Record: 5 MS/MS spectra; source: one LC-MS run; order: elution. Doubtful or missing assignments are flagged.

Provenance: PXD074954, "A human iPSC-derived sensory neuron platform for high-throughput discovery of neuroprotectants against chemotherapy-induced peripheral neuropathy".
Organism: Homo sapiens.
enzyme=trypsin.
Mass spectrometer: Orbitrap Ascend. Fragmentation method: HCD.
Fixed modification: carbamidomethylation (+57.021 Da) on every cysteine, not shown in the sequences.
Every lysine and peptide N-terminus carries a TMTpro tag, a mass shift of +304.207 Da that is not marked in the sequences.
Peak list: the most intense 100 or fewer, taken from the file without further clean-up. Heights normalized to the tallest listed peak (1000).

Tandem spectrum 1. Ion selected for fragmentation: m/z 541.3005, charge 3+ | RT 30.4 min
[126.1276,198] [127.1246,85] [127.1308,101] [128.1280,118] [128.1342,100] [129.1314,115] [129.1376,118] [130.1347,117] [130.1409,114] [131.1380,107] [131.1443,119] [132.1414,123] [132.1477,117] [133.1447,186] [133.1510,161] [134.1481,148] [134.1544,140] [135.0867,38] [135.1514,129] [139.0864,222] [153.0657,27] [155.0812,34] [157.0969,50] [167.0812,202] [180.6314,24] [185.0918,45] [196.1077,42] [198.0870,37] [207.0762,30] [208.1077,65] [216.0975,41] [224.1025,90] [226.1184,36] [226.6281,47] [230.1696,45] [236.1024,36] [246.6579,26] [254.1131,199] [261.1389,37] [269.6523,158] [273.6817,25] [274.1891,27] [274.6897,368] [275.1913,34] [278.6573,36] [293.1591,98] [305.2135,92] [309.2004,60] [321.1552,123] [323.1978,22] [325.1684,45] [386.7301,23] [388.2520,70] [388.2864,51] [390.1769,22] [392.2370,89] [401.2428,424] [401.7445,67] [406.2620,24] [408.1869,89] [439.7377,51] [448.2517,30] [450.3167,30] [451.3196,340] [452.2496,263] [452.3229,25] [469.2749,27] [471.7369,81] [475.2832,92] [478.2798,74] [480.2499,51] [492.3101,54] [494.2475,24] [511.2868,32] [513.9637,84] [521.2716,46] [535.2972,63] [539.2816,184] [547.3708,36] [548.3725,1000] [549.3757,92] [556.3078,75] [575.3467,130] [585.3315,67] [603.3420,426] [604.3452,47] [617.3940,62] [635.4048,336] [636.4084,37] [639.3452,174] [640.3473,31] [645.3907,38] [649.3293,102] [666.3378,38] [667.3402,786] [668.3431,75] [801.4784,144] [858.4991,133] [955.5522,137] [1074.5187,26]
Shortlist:
1. M(ox)SQPGS(-h2o)PSPK, 80%
2. M(ox)SQPGSPS(-h2o)PK, 10%
Annotated peaks (best match):
* 126.1276 = reporter
* 127.1246 = reporter
* 127.1308 = reporter
* 128.1280 = reporter
* 128.1342 = reporter
* 129.1314 = reporter
* 129.1376 = reporter
* 130.1347 = reporter
* 130.1409 = reporter
* 131.1380 = reporter
* 131.1443 = reporter
* 132.1414 = reporter
* 132.1477 = reporter
* 133.1447 = reporter
* 133.1510 = reporter
* 134.1481 = reporter
* 134.1544 = reporter
* 135.1514 = reporter
* 139.0864 = internal S(-h2o)P-CO
* 155.0812 = internal PG
* 157.0969 = internal PS-CO
* 167.0812 = internal S(-h2o)P
* 185.0918 = internal PS
* 198.0870 = internal SQ-H2O
* 216.0975 = internal SQ
* 224.1025 = internal PGS(-h2o)
* 226.1184 = internal QP
* 236.1024 = internal S(-h2o)PS-H2O
* 254.1131 = internal S(-h2o)PS
* 274.6897 = y2(2+)
* 275.1913 = y2(2+)+i
* 305.2135 = tag ion
* 309.2004 = y3-H2O(2+)
* 321.1552 = internal PGS(-h2o)P
* 392.2370 = y5-H2O(2+)
* 401.2428 = y5(2+)
* 401.7445 = y5(2+)+i
* 408.1869 = internal PGS(-h2o)PS
* 451.3196 = y1
* 452.2496 = b1
* 452.3229 = y1+i
* 469.2749 = y7-H2O(2+)
* 475.2832 = b2-CH4SO
* 478.2798 = y7(2+)
* 511.2868 = a2
* 521.2716 = b2-H2O
* 535.2972 = prec-H2O(3+)
* 539.2816 = b2
* 548.3725 = y2
* 549.3757 = y2+i
* 603.3420 = b3-CH4SO
* 604.3452 = b3-CH4SO+i
* 617.3940 = y3-H2O
* 635.4048 = y3
* 636.4084 = y3+i
* 639.3452 = a3
* 640.3473 = a3+i
* 649.3293 = b3-H2O
* 667.3402 = b3
* 668.3431 = b3+i
* 801.4784 = y5
* 858.4991 = y6
* 955.5522 = y7
* 1074.5187 = b8

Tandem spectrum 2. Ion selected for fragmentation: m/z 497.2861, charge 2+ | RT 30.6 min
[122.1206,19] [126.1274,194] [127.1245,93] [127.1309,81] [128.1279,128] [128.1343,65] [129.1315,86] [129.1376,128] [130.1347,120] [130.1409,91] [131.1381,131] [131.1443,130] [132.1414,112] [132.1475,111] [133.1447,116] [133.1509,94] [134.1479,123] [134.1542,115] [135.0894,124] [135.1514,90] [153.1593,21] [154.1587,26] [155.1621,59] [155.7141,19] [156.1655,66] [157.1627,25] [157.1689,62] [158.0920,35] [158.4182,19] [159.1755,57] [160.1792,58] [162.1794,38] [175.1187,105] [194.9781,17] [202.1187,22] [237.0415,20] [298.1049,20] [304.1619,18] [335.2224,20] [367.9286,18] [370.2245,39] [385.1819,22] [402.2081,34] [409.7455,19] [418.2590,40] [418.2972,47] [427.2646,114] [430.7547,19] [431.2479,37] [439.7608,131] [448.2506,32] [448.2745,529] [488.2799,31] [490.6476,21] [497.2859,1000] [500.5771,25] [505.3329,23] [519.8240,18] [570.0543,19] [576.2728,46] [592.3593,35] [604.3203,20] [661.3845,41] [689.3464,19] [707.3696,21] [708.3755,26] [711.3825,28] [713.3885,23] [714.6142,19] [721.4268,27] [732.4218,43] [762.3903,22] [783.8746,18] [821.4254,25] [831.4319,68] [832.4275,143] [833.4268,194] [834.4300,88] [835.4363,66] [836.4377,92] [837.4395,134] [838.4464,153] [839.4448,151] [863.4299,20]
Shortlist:
1. LSSS(-h2o)ASR, 40%
Annotated peaks:
* 126.1274 = reporter
* 127.1245 = reporter
* 127.1309 = reporter
* 128.1279 = reporter
* 128.1343 = reporter
* 129.1315 = reporter
* 129.1376 = reporter
* 130.1347 = reporter
* 130.1409 = reporter
* 131.1381 = reporter
* 131.1443 = reporter
* 132.1414 = reporter
* 132.1475 = reporter
* 133.1447 = reporter
* 133.1509 = reporter
* 134.1479 = reporter
* 134.1542 = reporter
* 135.1514 = reporter
* 158.0920 = y1-NH3
* 175.1187 = y1
* 385.1819 = y4-NH3
* 402.2081 = y4
* 418.2972 = b1
* 488.2799 = prec-H2O(2+)
* 497.2859 = prec(2+)
* 505.3329 = b2
* 576.2728 = y6
* 592.3593 = b3
* 661.3845 = b4
* 732.4218 = b5

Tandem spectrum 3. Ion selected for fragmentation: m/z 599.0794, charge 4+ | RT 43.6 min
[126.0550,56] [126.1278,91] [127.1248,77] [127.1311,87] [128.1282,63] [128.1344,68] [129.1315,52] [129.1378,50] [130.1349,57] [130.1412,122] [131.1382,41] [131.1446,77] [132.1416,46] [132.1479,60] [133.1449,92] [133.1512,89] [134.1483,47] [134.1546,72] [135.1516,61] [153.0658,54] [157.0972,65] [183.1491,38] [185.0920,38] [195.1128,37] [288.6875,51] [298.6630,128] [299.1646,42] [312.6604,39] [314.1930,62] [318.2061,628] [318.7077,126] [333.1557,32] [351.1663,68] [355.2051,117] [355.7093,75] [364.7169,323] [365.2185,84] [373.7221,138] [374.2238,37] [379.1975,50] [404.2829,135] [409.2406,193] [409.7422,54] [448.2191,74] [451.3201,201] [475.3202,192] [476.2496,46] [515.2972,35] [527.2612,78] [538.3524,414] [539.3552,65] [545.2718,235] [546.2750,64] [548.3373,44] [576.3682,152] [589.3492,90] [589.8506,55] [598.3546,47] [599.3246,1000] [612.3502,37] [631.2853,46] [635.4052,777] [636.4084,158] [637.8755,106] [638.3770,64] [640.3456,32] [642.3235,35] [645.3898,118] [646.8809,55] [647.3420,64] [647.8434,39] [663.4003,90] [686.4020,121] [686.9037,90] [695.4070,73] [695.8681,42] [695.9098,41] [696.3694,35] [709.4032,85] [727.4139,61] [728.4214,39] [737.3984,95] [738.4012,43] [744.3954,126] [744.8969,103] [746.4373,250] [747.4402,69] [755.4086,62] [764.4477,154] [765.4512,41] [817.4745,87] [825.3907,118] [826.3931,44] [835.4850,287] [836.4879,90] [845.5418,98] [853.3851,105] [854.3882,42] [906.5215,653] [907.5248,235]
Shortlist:
1. VATSTAAPPPPSS(ph)PLPSK, 85%
2. VATSTAAPPPPS(ph)SPLPSK, 15%
Explained intensity: 61%
Order taken from the database: P10-S13, P14-L15
Annotated peaks (best match):
* 126.1278 = reporter
* 127.1248 = reporter
* 127.1311 = reporter
* 128.1282 = reporter
* 128.1344 = reporter
* 129.1315 = reporter
* 129.1378 = reporter
* 130.1349 = reporter
* 130.1412 = reporter
* 131.1382 = reporter
* 131.1446 = reporter
* 132.1416 = reporter
* 132.1479 = reporter
* 133.1449 = reporter
* 133.1512 = reporter
* 134.1483 = reporter
* 134.1546 = reporter
* 135.1516 = reporter
* 157.0972 = internal PS-CO
* 185.0920 = internal PS
* 195.1128 = internal PP
* 318.2061 = y3(2+)
* 318.7077 = y3(2+)+i
* 379.1975 = internal PPPS
* 404.2829 = b1
* 451.3201 = y1
* 475.3202 = b2
* 476.2496 = internal PPPPS
* 538.3524 = y2
* 539.3552 = y2+i
* 576.3682 = b3
* 635.4052 = y3
* 636.4084 = y3+i
* 645.3898 = b4-H2O
* 646.8809 = y10-H3PO4(2+)
* 647.3420 = y9(2+)
* 647.8434 = y9(2+)+i
* 663.4003 = b4
* 695.4070 = y11-H3PO4(2+)
* 695.8681 = y10(2+)
* 695.9098 = y11-H3PO4(2+)+i
* 696.3694 = y10(2+)+i
* 744.3954 = y11(2+)
* 744.8969 = y11(2+)+i
* 746.4373 = b5-H2O
* 747.4402 = b5-H2O+i
* 764.4477 = b5
* 765.4512 = b5+i
* 817.4745 = b6-H2O
* 835.4850 = b6
* 836.4879 = b6+i
* 845.5418 = y5
* 906.5215 = b7
* 907.5248 = b7+i

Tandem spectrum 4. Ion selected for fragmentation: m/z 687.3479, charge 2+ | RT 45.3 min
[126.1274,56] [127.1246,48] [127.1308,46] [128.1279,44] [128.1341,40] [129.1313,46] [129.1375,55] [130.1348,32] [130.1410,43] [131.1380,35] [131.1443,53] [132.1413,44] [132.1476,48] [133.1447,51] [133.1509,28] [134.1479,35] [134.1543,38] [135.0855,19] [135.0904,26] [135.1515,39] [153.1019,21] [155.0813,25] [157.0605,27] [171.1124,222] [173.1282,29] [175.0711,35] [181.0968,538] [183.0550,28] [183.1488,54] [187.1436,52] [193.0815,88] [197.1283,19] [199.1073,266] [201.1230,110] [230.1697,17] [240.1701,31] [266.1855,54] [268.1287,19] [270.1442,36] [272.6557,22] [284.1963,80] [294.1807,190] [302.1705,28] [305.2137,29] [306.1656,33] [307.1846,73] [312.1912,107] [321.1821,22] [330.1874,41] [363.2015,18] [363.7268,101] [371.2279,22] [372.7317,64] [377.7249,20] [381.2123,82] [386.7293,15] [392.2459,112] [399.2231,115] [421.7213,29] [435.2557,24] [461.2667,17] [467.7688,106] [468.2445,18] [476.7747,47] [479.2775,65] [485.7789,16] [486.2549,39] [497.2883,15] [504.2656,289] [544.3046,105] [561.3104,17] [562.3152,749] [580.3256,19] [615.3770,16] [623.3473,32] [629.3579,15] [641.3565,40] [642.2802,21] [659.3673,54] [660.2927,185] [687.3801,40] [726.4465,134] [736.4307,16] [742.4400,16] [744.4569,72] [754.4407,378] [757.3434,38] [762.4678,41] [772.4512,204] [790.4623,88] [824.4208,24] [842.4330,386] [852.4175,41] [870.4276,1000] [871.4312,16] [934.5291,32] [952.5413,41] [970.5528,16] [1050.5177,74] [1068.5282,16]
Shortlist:
1. SST(ph)PLPTISS, 98%
Explained intensity: 71%
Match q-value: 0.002
Order taken from the database: P6-T7
Annotated peaks:
* 126.1274 = reporter
* 127.1246 = reporter
* 127.1308 = reporter
* 128.1279 = reporter
* 128.1341 = reporter
* 129.1313 = reporter
* 129.1375 = reporter
* 130.1348 = reporter
* 130.1410 = reporter
* 131.1380 = reporter
* 131.1443 = reporter
* 132.1413 = reporter
* 132.1476 = reporter
* 133.1447 = reporter
* 133.1509 = reporter
* 134.1479 = reporter
* 134.1543 = reporter
* 135.1515 = reporter
* 171.1124 = internal PT-CO
* 173.1282 = internal IS-CO
* 175.0711 = y2-H2O
* 181.0968 = internal PT-H2O
* 193.0815 = y2
* 199.1073 = internal PT
* 201.1230 = internal IS
* 294.1807 = internal LPT-H2O
* 302.1705 = internal TIS
* 305.2137 = tag ion
* 306.1656 = y3
* 312.1912 = internal LPT
* 392.2459 = b1
* 399.2231 = internal PTIS
* 461.2667 = b2-H2O
* 479.2775 = b2
* 486.2549 = y5-H2O
* 504.2656 = y5
* 562.3152 = b3-H3PO4
* 642.2802 = b3-H2O
* 659.3673 = b4-H3PO4
* 660.2927 = b3
* 757.3434 = b4
* 772.4512 = b5-H3PO4
* 842.4330 = a5
* 852.4175 = b5-H2O
* 870.4276 = b5
* 871.4312 = b5+i
* 970.5528 = b7-H3PO4
* 1050.5177 = b7-H2O
* 1068.5282 = b7

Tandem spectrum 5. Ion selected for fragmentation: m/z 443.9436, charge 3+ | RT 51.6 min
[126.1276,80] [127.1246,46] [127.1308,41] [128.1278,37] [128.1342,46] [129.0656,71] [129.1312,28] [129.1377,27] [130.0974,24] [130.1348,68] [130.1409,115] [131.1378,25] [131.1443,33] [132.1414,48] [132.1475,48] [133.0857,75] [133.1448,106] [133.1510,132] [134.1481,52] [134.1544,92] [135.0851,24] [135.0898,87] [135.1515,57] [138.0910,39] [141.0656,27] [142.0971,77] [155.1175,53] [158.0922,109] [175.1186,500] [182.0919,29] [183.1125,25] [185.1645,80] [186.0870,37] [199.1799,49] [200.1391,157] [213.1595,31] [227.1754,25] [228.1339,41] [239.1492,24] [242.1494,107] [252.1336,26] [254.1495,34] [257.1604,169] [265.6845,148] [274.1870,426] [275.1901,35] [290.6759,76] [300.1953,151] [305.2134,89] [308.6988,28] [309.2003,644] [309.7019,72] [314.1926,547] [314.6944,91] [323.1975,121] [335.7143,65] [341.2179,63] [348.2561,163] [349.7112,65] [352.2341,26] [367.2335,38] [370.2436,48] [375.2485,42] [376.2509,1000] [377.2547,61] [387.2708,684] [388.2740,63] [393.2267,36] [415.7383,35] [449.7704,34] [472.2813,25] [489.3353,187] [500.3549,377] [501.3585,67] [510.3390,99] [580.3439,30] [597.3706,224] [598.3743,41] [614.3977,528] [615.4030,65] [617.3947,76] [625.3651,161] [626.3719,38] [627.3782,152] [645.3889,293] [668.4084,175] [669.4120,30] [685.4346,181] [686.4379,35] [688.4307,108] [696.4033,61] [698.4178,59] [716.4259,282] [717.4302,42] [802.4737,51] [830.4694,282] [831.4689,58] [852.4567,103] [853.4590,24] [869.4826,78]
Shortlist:
1. AIS(-h2o)SANLLVR, 50%
2. AISS(-h2o)ANLLVR, 40%
Annotated peaks (best match):
* 126.1276 = reporter
* 127.1246 = reporter
* 127.1308 = reporter
* 128.1278 = reporter
* 128.1342 = reporter
* 129.1312 = reporter
* 129.1377 = reporter
* 130.1348 = reporter
* 130.1409 = reporter
* 131.1378 = reporter
* 131.1443 = reporter
* 132.1414 = reporter
* 132.1475 = reporter
* 133.1448 = reporter
* 133.1510 = reporter
* 134.1481 = reporter
* 134.1544 = reporter
* 135.1515 = reporter
* 155.1175 = internal IS(-h2o)-CO
* 158.0922 = y1-NH3
* 175.1186 = y1
* 183.1125 = internal IS(-h2o)
* 185.1645 = internal LV-CO
* 186.0870 = internal AN
* 199.1799 = internal LL-CO
* 200.1391 = internal NL-CO
* 213.1595 = internal LV
* 227.1754 = internal LL
* 228.1339 = internal NL
* 257.1604 = y2-NH3
* 274.1870 = y2
* 275.1901 = y2+i
* 305.2134 = tag ion
* 341.2179 = internal NLL
* 348.2561 = a1
* 370.2436 = y3-NH3
* 376.2509 = b1
* 377.2547 = b1+i
* 387.2708 = y3
* 388.2740 = y3+i
* 489.3353 = b2
* 500.3549 = y4
* 501.3585 = y4+i
* 597.3706 = y5-NH3
* 598.3743 = y5-NH3+i
* 614.3977 = y5
* 615.4030 = y5+i
* 617.3947 = a4
* 627.3782 = b4-H2O
* 645.3889 = b4
* 668.4084 = y6-NH3
* 669.4120 = y6-NH3+i
* 685.4346 = y6
* 686.4379 = y6+i
* 688.4307 = a5
* 698.4178 = b5-H2O
* 716.4259 = b5
* 717.4302 = b5+i
* 802.4737 = a6
* 830.4694 = b6
* 831.4689 = b6+i